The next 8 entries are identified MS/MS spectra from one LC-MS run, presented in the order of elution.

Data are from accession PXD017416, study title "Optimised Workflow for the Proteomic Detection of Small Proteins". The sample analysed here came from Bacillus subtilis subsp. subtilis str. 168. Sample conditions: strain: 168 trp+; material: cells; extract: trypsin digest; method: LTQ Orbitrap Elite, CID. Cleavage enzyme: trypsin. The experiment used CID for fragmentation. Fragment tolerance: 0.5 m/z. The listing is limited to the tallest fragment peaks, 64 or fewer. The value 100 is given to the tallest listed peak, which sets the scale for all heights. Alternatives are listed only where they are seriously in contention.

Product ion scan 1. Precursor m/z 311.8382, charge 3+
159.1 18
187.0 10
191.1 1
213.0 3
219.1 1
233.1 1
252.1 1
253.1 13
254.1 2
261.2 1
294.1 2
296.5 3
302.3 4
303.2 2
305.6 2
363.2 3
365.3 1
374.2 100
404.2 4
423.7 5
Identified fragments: 374.2 is y6++, 423.7 is y7++ +V, 187.0 is b2+ +SV, 302.3 is b3+ +D, 159.1 is a2+
Top candidate: SVDESLKR - 99%
Precursor error: +0.1 ppm
Share of listed intensity explained: 78%
Bonds covered: 3 of 7
Protein: Aldo-keto reductase IolS (iolS, P46336)
Observed mass: 932.493 Da

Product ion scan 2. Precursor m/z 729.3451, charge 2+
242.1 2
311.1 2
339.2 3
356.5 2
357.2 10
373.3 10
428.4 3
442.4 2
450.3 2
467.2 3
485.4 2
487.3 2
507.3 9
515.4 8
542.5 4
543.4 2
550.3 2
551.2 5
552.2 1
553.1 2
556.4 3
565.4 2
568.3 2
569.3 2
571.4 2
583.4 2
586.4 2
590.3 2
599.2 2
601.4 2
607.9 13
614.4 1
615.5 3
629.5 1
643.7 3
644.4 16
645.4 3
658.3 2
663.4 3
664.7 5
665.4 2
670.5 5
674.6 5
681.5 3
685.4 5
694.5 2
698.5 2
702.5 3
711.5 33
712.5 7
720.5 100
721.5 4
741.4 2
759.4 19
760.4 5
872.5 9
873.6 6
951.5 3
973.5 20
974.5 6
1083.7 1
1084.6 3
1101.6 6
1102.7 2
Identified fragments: 507.3 is y4+, 644.4 is y5+ +H, 759.4 is y6+ +D, 872.5 is y7+ +I, 973.5 is y8+ +T, 1101.6 is y9+ +Q, 607.9 is y10++ +L, 357.2 is b3+ +ENL, 951.5 is b8+, 1084.6 is y9-NH3+, 339.2 is b3-H2O+, 467.2 is b4-H2O+, 568.3 is b5-H2O+, 681.5 is b6-H2O+, 720.5 is prec-H2O++, 645.4 is y5+ M+1, 760.4 is y6+ M+1, 873.6 is y7+ M+1, 974.5 is y8+ M+1, 1102.7 is y9+ M+1
Top candidate: ENLQTIDHC(+57.02)ATR - 99%
Precursor error: +1.9 ppm
Share of listed intensity explained: 61%
Bonds covered: 7 of 11
Protein: PTS system N-acetylglucosamine-specific EIICB component (nagP, O34521)
Observed mass: 1456.676 Da

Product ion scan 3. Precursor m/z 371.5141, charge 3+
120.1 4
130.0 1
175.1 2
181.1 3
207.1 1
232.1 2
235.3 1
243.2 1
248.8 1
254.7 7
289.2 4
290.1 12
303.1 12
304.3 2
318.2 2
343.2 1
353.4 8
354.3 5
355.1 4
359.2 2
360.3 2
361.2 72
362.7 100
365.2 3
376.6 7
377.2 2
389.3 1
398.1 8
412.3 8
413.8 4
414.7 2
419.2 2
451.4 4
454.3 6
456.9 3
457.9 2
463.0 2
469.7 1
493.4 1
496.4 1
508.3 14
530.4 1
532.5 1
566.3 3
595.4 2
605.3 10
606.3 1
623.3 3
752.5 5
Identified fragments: 290.1 is y2+ +DR, 361.2 is y3+ +A, 508.3 is y4+ +F, 254.7 is y4++, 419.2 is b3+ +FRD, 605.3 is b4+ +W, 303.1 is b4++, 752.5 is b5+ +F, 412.3 is b6++ +A, 606.3 is b4+ M+1
Top candidate: FRDWFADR - 99%
Precursor error: +0.5 ppm
Share of listed intensity explained: 41%
Bonds covered: 4 of 7
Protein: Lactate utilization protein B (lutB, O07021)
Observed mass: 1111.520 Da

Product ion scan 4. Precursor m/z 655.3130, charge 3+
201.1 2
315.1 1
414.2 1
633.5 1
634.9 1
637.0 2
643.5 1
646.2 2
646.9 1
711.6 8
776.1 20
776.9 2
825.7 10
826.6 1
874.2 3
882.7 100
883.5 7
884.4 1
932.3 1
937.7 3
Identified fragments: 711.6 is y13++, 776.1 is y14++ +E, 825.7 is y15++ +V, 882.7 is y16++ +N, 874.2 is y16-NH3++
Top candidate: TVNVEGGMMAWEGETKPK - 90%
Precursor error: -0.4 ppm
Share of listed intensity explained: 83%
Bonds covered: 4 of 17
Protein: Putative sulfurtransferase YtwF (ytwF, O32072)
Observed mass: 1962.917 Da

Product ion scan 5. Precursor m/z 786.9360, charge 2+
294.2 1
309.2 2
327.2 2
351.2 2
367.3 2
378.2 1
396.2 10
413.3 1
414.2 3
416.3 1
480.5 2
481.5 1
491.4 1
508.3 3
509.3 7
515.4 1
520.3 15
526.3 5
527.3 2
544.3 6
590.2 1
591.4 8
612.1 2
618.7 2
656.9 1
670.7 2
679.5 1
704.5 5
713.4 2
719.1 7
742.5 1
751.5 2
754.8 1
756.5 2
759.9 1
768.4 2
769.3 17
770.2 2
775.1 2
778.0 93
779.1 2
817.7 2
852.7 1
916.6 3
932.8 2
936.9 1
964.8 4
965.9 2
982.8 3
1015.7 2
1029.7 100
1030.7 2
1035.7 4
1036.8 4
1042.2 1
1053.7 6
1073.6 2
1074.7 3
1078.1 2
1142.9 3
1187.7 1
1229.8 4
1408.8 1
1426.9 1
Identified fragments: 520.3 is y4+, 591.4 is y5+ +A, 704.5 is y6+ +L, 817.7 is y7+ +L, 1029.7 is y9+ +PD, 1142.9 is y10+ +L, 1229.8 is y11+ +S, 544.3 is b5+, 756.5 is b7+ +PD, 982.8 is b9+ +LL, 1053.7 is b10+ +A, 327.2 is b3-NH3+, 414.2 is b4-NH3+, 526.3 is b5-H2O+, 1035.7 is b10-H2O+, 778.0 is prec-H2O++, 1030.7 is y9+ M+1
Top candidate: QSQSLPDLLAPIYK - 99%
Precursor error: +1.0 ppm
Share of listed intensity explained: 69%
Bonds covered: 7 of 13
Protein: Galactose-1-phosphate uridylyltransferase (galT, P39575)
Observed mass: 1571.857 Da

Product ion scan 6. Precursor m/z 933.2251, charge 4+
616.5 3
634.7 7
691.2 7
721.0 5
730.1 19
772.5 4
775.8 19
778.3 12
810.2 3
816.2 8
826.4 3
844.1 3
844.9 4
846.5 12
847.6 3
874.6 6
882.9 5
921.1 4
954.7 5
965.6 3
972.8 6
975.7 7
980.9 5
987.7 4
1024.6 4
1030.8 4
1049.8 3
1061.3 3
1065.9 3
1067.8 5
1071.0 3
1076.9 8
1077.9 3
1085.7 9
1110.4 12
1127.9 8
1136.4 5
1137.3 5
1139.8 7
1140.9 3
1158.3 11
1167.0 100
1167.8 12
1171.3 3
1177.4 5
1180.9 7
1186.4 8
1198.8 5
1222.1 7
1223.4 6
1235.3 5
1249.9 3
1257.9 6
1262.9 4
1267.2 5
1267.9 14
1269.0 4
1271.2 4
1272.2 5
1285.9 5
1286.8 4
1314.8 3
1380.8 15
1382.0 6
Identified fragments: 616.5 is y5+, 846.5 is y7+ +DD, 975.7 is y8+ +E, 1262.9 is y11+ +GET, 730.1 is y13++ +PV, 1061.3 is y19++, 1167.0 is y21++ +PN, 778.3 is y21+++, 1223.4 is y22++ +I, 972.8 is b9+, 1085.7 is b10+ +L, 1198.8 is b11+ +L, 1285.9 is b12+ +S, 1267.9 is b12-H2O+, 1380.8 is b13-H2O+, 847.6 is y7+ M+1, 1269.0 is b12-H2O+ M+1, 1286.8 is b12+ M+1
Top candidate: TVEAELDTILLSIPNIPHESVPVGETEDDNVEVR - 90%
Precursor error: +2.2 ppm
Share of listed intensity explained: 47%
Bonds covered: 11 of 33
Protein: Serine--tRNA ligase (serS, P37464)
Observed mass: 3728.871 Da

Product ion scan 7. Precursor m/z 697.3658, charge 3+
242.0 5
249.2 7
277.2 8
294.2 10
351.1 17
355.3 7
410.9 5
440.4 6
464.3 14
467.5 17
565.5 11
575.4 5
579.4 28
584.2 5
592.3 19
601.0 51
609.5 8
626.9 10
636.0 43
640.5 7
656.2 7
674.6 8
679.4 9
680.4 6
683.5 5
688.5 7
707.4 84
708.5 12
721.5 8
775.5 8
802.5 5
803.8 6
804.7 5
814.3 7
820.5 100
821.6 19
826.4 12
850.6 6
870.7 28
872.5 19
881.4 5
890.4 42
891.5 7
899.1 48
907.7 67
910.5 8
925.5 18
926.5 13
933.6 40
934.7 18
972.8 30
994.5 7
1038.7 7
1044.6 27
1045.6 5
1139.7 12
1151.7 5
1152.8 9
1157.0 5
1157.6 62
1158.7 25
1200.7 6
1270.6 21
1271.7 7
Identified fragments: 294.2 is y2+ +FK, 351.1 is y3+ +G, 464.3 is y4+ +L, 592.3 is y5+ +Q, 707.4 is y6+ +D, 820.5 is y7+ +L, 410.9 is y7++, 933.6 is y8+ +I, 467.5 is y8++, 1200.7 is y11+ +PGI, 601.0 is y11++, 674.6 is y12++ +F, 775.5 is y14++ +DS, 826.4 is y15++ +T, 907.7 is y16++ +Y, 440.4 is b3+ +IYY, 656.2 is b5+ +TD, 890.4 is b7+ +SF, 1044.6 is b9+ +PG, 1157.6 is b10+ +I, 579.4 is b10++, 1270.6 is b11+ +I, 636.0 is b11++, 870.7 is b15++, 899.1 is b16++ +G, 972.8 is b17++ +F, 575.4 is y5-NH3+, 802.5 is y7-H2O+, 872.5 is b7-H2O+, 626.9 is b11-H2O++, 683.5 is b12-H2O++, 249.2 is a2+, 708.5 is y6+ M+1, 821.6 is y7+ M+1, 891.5 is b7+ M+1, 934.7 is y8+ M+1, 1045.6 is b9+ M+1, 1158.7 is b10+ M+1, 1271.7 is b11+ M+1
Top candidate: IYYTDSFPGIILDQLGFK - 99%
Precursor error: -0.8 ppm
Share of listed intensity explained: 83%
Bonds covered: 15 of 17
Protein: Probable siderophore-binding lipoprotein YfiY (yfiY, O31567)
Observed mass: 2089.076 Da

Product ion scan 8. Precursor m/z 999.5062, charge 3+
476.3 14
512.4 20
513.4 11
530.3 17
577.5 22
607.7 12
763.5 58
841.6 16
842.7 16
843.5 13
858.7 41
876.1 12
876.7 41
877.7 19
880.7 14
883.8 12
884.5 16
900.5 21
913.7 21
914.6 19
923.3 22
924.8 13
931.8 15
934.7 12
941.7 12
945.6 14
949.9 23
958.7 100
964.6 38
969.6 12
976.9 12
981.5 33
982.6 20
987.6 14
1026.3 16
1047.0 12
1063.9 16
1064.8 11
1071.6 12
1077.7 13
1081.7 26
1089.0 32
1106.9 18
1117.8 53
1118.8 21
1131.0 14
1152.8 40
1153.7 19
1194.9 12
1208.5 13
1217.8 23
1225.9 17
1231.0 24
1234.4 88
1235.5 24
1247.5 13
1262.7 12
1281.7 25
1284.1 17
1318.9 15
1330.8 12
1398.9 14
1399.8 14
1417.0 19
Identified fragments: 476.3 is y4+, 577.5 is y5+ +T, 763.5 is y6+ +W, 876.7 is y7+ +L, 1117.8 is y9+ +LQ, 1231.0 is y10+ +L, 858.7 is y14++, 923.3 is y15++ +E, 958.7 is y16++ +A, 1089.0 is y18++ +FI, 1234.4 is y20++ +YQ, 1284.1 is y21++ +V, 530.3 is b5+, 1081.7 is b9+, 1281.7 is b11+ +AE, 1318.9 is b22++, 987.6 is y8-NH3+, 512.4 is b5-H2O+, 1417.0 is b24-H2O++, 1152.8 is y19++ or b10+, 877.7 is y7+ M+1, 1118.8 is y9+ M+1
Top candidate: SNQTVYQFIAENQNELLQLWTDTLK - 99%
Precursor error: +1.4 ppm
Share of listed intensity explained: 52%
Bonds covered: 13 of 24
Protein: RsbT co-antagonist protein RsbRA (rsbRA, P42409)
Observed mass: 2995.497 Da